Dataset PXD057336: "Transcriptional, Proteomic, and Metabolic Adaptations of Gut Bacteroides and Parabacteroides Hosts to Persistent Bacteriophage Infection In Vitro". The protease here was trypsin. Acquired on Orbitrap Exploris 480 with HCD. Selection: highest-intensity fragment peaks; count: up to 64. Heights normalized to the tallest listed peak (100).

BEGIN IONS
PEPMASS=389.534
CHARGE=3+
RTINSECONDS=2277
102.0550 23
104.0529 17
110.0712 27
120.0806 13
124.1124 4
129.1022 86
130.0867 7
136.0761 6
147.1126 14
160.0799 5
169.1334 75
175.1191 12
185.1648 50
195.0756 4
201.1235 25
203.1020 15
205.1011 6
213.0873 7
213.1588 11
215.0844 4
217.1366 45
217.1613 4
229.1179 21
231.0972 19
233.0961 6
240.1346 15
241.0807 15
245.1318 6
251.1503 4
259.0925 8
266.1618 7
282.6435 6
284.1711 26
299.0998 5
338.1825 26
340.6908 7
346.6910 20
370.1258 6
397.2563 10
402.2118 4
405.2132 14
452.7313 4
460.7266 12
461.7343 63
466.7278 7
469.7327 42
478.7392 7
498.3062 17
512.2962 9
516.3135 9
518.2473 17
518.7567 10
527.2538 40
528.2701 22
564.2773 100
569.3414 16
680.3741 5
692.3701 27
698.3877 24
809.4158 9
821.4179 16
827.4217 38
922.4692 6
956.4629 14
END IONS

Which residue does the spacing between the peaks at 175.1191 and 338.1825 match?
A gap of 163.0634 fits tyrosine (Y), residue mass 163.0633.

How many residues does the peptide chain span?
Residues: 9.

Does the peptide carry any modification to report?
No, none.

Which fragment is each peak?
imm. E 102.0550
imm. M 104.0529
imm. Y 136.0761
y1 175.1191
a2 217.1366
b2 245.1318
y4 2+ 282.6435
y2 338.1825
y5 2+ 346.6910
y6-H2O 2+ 402.2118
y7-H2O 2+ 452.7313
y7 2+ 461.7343
y8-H2O 2+ 518.2473
y8 2+ 527.2538
y4 564.2773
y5 692.3701
y6 821.4179
y7 922.4692

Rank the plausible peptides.
LMTEKPEYR (confidence 99%)
Another precursor seems to contribute: IVEEEATLHK (3+, m/z 390.21): y1 147.1126, b2 213.1588, y2 284.1711, y3 397.2563, y4 498.3062, y5 569.3414, y6 698.3877, y7 827.4217, y8 956.4629